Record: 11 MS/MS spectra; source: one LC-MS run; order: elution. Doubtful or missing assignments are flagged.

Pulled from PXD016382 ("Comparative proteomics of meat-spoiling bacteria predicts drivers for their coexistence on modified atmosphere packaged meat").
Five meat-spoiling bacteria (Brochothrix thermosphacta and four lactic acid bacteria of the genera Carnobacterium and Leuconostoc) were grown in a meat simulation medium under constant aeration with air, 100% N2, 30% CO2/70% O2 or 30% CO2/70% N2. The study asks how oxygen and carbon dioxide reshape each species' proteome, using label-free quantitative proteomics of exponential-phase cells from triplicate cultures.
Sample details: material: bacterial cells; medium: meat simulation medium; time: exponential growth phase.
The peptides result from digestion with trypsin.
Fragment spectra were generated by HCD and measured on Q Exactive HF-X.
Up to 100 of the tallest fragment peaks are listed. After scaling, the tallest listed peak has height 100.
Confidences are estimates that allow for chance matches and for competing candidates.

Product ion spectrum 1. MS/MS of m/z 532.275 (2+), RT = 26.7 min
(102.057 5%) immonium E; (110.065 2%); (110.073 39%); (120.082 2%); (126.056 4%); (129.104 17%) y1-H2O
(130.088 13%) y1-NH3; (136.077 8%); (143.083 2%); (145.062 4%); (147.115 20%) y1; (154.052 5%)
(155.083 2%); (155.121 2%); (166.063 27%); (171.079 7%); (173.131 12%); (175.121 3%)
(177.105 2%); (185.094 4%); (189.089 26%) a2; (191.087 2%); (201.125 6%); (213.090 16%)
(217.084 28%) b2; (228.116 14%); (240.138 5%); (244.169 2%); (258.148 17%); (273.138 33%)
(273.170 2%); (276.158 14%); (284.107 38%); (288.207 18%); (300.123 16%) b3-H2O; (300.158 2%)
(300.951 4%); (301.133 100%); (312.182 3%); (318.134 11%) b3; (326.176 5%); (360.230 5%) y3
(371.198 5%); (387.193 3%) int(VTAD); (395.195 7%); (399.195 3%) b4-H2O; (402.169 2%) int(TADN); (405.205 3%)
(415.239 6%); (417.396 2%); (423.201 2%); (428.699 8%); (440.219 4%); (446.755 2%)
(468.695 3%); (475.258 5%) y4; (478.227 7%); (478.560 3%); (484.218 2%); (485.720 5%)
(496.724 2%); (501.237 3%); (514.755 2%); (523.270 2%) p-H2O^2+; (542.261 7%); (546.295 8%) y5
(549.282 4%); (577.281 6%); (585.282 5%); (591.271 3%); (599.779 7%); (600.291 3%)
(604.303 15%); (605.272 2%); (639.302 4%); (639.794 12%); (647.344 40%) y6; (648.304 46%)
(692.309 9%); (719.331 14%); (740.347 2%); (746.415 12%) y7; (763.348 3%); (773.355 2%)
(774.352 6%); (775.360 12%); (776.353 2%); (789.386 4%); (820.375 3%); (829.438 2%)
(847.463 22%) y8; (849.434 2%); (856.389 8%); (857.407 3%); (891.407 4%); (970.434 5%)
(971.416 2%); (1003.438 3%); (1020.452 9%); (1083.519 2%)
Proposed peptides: {"SETVTADNVK": "99%"}
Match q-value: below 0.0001; Neutral mass: 1062.535 Da

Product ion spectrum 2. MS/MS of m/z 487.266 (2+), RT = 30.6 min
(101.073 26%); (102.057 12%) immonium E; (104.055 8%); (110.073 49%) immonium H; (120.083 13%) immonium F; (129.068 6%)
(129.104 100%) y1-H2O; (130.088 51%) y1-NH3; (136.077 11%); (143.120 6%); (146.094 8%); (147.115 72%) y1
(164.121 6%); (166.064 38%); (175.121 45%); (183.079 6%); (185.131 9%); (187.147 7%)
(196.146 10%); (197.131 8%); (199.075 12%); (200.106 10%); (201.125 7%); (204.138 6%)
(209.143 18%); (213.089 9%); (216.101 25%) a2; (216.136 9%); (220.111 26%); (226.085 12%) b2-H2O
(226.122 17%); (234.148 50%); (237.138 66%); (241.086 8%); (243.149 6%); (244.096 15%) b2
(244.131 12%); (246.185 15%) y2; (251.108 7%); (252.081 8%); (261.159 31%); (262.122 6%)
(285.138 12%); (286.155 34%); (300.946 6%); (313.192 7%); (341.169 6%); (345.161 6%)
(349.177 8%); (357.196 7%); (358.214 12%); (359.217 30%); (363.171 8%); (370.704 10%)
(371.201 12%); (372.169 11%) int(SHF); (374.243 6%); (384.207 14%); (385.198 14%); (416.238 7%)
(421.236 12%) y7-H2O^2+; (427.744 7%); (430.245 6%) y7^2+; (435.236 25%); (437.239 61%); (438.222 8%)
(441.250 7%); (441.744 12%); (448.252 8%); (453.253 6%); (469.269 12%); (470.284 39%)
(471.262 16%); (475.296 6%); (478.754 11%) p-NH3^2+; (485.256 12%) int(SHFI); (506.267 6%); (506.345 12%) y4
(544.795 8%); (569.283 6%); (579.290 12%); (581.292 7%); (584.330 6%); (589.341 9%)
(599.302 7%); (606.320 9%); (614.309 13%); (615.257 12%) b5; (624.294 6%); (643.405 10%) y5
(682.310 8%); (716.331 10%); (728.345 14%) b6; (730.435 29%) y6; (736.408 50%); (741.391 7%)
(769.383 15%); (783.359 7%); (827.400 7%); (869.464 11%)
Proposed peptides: {"NESHFIVK": "99%"}
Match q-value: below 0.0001; Neutral mass: 972.517 Da

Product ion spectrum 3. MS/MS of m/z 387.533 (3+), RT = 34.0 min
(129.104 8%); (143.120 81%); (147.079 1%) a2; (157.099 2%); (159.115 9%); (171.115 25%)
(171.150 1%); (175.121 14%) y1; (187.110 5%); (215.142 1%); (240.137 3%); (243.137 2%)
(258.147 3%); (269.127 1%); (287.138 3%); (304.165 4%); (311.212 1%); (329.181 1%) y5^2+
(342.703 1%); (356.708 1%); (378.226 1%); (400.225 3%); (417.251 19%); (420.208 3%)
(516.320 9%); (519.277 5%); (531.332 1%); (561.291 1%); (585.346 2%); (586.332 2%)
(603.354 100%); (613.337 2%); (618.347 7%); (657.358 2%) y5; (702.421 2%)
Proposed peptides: {"SSESIPTHFR": "40%", "something unlisted": "60%"}
Neutral mass: 1159.577 Da

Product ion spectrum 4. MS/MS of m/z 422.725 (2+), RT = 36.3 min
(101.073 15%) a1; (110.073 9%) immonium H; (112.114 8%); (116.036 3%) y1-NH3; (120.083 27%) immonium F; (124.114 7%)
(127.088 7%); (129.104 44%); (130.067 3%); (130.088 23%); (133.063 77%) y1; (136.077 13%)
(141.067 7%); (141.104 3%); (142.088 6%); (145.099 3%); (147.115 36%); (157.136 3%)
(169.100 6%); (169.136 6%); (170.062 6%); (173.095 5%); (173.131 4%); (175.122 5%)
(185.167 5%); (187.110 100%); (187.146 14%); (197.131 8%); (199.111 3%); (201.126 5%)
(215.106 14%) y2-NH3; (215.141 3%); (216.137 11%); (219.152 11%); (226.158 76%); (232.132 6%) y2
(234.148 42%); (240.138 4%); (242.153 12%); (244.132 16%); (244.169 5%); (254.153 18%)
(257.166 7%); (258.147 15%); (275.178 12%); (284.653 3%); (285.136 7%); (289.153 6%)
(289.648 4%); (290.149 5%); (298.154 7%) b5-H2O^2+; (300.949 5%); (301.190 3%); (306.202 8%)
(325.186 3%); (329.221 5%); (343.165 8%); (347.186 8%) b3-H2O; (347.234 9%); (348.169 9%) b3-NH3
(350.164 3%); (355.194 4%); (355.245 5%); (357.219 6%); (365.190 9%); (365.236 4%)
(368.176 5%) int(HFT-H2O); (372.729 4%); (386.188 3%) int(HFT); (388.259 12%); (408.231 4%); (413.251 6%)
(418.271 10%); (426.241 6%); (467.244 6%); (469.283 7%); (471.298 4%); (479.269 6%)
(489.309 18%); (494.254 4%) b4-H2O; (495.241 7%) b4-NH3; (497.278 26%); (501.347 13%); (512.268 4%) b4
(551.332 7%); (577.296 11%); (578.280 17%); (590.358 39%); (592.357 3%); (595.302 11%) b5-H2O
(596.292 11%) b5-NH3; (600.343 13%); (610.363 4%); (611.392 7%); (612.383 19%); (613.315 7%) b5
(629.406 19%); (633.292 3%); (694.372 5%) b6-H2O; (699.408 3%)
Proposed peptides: {"QVHFTVN": "99%"}
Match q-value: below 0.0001; Protein's organism: Leuconostoc gelidum; Neutral mass: 843.435 Da
Probable co-eluting peptide: DVQLIQK/2 at m/z 422.26, with y1 (147.115), b3 (343.165), y3 (388.259), y4 (501.347), y5 (629.406)

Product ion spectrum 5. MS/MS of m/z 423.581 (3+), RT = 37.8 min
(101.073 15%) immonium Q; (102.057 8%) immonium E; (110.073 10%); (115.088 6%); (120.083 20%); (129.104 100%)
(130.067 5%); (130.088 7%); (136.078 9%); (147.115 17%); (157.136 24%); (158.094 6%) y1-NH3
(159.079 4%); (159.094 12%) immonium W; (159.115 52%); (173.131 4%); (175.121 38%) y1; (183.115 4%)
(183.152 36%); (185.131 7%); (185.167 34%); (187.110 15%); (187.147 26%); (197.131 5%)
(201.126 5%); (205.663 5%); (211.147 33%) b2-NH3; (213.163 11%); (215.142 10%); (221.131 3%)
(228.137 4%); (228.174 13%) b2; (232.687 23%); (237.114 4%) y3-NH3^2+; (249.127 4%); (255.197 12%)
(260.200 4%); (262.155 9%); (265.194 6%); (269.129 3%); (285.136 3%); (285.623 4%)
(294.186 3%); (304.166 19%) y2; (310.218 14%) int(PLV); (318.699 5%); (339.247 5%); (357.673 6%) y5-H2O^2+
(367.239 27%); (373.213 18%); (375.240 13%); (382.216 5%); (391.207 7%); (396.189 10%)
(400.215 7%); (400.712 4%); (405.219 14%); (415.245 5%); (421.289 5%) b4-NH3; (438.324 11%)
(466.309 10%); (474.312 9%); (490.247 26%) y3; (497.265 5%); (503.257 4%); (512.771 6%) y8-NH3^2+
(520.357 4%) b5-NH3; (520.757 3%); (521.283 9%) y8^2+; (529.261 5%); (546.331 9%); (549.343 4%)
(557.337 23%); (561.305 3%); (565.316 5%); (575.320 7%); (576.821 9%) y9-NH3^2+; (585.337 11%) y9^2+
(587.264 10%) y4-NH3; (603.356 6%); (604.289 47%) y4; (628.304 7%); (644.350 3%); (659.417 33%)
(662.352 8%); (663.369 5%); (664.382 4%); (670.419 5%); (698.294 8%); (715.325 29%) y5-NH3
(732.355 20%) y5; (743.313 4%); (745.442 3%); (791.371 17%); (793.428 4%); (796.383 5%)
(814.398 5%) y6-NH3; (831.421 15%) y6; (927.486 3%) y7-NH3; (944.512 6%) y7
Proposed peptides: {"VKPLVQNWER": "99%"}
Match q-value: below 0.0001; Neutral mass: 1267.721 Da

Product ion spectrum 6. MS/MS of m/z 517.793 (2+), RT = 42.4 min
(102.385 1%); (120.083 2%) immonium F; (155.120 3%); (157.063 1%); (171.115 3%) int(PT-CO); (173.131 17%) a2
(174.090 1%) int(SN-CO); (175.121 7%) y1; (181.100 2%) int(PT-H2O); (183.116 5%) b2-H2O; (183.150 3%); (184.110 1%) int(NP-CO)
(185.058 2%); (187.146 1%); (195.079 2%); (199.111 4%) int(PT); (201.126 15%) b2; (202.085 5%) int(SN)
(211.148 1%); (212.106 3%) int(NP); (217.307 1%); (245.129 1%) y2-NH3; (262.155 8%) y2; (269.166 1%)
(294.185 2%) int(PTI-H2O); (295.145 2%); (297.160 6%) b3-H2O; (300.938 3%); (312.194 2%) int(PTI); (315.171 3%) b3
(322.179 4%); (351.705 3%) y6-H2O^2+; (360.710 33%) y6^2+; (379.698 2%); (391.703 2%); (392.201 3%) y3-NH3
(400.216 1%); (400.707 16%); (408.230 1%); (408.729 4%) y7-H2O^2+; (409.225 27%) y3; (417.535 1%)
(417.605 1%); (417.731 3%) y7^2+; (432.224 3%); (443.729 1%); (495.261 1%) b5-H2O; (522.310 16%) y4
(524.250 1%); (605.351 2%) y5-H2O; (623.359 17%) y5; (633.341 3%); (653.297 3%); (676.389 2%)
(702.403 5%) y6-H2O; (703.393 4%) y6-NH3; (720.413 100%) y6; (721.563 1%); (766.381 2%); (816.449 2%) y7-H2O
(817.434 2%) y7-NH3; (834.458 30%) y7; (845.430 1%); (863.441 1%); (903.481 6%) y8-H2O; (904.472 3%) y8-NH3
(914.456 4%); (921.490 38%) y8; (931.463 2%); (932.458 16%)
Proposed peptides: {"ISNPTIFSR": "99%"}
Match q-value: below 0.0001; Neutral mass: 1033.571 Da

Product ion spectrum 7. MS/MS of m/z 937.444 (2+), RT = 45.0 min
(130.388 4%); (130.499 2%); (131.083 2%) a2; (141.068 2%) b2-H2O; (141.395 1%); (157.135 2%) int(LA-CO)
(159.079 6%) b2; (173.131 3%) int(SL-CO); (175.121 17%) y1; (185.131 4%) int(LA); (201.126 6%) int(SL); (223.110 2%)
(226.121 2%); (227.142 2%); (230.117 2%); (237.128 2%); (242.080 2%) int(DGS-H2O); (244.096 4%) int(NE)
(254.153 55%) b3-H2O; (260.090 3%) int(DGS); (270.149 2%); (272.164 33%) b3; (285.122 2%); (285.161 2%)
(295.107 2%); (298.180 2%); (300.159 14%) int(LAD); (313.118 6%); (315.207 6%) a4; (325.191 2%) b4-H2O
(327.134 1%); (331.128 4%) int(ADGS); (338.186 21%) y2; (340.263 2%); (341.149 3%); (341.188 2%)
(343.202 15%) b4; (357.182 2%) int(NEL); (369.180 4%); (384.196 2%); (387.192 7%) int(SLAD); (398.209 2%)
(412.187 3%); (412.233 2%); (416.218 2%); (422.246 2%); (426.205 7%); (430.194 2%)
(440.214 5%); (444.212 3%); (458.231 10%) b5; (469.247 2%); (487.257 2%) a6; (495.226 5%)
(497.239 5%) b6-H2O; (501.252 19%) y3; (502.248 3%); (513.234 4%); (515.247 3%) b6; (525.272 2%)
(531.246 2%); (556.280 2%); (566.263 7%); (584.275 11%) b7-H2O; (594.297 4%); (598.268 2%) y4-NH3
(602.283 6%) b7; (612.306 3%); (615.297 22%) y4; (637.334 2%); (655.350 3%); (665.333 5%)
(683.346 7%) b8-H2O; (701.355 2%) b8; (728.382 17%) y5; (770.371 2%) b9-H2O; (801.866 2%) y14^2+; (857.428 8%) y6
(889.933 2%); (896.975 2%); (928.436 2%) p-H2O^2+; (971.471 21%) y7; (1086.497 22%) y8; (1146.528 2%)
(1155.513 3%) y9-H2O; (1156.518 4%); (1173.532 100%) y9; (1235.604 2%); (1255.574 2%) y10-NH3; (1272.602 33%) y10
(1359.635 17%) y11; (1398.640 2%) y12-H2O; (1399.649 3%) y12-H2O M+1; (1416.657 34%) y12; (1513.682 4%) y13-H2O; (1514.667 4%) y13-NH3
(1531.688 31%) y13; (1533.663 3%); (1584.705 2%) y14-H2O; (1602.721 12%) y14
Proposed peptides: {"ASLADGSVSDNELNYYR": "99%"}
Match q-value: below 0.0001; Neutral mass: 1872.873 Da

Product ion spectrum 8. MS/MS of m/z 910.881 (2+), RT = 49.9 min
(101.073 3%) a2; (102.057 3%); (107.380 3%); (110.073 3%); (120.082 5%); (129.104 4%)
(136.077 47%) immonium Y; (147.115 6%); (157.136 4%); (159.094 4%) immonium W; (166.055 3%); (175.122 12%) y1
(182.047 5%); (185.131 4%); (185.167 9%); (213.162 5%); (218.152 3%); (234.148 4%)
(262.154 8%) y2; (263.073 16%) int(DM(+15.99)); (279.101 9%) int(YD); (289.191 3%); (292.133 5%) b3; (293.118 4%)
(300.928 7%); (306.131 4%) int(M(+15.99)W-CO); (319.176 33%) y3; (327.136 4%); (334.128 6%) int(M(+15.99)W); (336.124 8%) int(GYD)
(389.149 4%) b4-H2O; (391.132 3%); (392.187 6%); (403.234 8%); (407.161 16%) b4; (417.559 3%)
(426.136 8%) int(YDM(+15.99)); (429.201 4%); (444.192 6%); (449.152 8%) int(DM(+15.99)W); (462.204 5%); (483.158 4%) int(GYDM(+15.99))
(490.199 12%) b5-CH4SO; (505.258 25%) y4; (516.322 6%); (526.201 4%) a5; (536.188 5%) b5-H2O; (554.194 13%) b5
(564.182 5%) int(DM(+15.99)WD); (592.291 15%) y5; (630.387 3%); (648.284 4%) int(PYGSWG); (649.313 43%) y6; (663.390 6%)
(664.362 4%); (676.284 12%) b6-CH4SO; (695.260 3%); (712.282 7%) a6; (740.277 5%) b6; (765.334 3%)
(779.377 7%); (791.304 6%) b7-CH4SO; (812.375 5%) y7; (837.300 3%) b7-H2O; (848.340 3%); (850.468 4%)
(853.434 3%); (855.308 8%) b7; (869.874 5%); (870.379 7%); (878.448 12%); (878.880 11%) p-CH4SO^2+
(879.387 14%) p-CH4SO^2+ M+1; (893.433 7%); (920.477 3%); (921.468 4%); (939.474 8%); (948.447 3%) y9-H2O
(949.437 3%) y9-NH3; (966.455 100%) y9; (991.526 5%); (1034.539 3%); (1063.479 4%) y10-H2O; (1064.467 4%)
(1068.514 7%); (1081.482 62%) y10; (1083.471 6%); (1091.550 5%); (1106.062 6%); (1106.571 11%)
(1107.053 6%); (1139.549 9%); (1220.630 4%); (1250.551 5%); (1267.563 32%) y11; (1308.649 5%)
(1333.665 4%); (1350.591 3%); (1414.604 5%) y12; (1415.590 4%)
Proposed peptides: {"AGYDM(+15.99)WDGPYGSWGSR": "99%"}
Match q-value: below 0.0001; Neutral mass: 1819.747 Da

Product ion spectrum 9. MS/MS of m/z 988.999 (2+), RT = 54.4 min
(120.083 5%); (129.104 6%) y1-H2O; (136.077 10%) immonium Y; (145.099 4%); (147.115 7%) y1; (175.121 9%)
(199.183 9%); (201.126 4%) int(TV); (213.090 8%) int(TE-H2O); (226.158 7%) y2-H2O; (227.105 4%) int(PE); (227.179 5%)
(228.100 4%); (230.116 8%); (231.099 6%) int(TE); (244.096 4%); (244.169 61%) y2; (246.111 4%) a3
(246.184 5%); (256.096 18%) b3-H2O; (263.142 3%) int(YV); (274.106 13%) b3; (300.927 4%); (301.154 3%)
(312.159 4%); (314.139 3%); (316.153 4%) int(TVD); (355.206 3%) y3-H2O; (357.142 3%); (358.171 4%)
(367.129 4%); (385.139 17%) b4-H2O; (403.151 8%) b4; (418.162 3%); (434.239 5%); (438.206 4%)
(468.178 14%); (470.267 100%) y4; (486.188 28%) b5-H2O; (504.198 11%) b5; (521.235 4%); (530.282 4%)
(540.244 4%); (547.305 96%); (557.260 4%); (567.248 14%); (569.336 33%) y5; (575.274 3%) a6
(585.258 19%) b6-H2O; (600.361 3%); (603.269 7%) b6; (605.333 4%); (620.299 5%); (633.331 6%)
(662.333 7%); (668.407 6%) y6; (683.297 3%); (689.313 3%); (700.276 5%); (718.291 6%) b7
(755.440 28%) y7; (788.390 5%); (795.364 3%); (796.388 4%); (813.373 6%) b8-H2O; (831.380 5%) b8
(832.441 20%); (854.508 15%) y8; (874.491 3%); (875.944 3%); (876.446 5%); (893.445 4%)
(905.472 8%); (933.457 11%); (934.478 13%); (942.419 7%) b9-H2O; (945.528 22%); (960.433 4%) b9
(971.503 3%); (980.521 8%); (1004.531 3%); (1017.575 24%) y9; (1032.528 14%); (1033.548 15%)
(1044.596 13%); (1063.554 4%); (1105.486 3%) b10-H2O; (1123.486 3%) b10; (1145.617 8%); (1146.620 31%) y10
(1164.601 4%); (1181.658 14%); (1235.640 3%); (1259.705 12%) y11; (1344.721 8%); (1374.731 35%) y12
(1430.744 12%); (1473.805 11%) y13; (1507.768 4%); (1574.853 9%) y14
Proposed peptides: {"DGTETVDLEYVSVVPEPK": "99%"}
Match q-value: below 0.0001; Neutral mass: 1975.983 Da

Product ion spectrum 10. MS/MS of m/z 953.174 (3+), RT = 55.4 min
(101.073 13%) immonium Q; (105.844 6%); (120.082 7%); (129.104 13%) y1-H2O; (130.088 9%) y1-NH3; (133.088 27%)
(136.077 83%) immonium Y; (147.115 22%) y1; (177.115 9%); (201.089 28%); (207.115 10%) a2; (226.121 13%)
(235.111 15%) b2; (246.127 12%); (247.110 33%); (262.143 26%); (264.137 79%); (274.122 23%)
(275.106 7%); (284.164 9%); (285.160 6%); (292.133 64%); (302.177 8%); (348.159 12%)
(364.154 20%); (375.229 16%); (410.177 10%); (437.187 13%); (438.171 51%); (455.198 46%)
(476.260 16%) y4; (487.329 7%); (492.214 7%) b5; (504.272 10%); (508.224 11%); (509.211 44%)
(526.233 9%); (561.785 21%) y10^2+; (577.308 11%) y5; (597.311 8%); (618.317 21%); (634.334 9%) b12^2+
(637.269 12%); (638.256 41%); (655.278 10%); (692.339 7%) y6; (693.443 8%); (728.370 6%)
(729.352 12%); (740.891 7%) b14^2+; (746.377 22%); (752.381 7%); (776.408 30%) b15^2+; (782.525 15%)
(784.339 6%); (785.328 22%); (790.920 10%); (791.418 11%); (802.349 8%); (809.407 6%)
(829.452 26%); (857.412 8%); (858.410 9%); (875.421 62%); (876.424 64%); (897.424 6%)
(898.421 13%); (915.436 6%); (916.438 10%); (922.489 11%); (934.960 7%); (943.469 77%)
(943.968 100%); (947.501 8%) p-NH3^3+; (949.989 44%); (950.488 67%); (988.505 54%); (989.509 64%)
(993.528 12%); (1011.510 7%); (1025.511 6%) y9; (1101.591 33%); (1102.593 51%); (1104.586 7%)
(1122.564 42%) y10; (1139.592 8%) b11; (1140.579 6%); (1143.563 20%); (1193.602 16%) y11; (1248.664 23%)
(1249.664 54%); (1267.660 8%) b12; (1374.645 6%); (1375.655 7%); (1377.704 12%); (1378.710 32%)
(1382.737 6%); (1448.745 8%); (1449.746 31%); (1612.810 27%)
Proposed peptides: {"AYADALAVHNIQVNAIAPGYIDTPMTK": "99%"}
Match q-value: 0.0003; Neutral mass: 2856.500 Da
Probable co-eluting peptide: QYYAEFLIEQNELDK/2 at m/z 951.97, with y2 (262.143), b2 (292.133), y3 (375.229), b3 (455.198), y4 (504.272), b4 (526.233), y5 (618.317), b5 (655.278), y6 (746.377), b6 (802.349), y7 (875.421), b7 (915.436), y8 (988.505), y9 (1101.591), y10 (1248.664), y11 (1377.704), y12 (1448.745)

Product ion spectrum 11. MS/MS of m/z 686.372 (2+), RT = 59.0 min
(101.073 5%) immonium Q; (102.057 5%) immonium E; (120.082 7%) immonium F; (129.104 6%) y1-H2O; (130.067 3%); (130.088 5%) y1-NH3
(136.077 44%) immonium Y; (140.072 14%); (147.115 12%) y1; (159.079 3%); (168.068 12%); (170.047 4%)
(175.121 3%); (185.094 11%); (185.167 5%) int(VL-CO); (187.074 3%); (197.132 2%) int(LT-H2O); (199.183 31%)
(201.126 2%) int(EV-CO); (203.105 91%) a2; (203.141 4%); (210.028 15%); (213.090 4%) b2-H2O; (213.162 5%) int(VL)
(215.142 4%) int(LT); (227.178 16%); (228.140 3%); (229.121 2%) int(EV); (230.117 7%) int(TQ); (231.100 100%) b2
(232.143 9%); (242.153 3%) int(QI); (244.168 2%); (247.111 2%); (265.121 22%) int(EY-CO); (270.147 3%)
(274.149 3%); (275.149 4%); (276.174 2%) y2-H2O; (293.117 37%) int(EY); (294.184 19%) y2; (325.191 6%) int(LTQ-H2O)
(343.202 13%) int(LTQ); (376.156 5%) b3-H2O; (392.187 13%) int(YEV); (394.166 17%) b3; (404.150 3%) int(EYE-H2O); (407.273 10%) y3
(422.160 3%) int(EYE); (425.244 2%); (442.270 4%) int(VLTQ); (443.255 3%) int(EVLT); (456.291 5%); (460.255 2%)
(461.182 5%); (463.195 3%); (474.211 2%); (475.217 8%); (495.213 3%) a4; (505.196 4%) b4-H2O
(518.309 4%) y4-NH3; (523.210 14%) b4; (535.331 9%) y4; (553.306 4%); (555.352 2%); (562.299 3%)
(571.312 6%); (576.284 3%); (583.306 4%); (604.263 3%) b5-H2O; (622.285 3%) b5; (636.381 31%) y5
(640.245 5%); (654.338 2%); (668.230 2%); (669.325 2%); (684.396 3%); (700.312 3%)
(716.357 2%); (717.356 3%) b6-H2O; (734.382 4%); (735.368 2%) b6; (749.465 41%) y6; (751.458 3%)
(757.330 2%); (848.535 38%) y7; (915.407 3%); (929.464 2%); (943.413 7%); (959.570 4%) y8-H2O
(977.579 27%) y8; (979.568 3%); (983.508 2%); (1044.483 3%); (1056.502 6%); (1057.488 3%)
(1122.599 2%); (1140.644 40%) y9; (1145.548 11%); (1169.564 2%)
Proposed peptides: {"TEYEVLTQIFK picked at isotope +1": "90%"}
Neutral mass: 1370.729 Da (M+1 peak)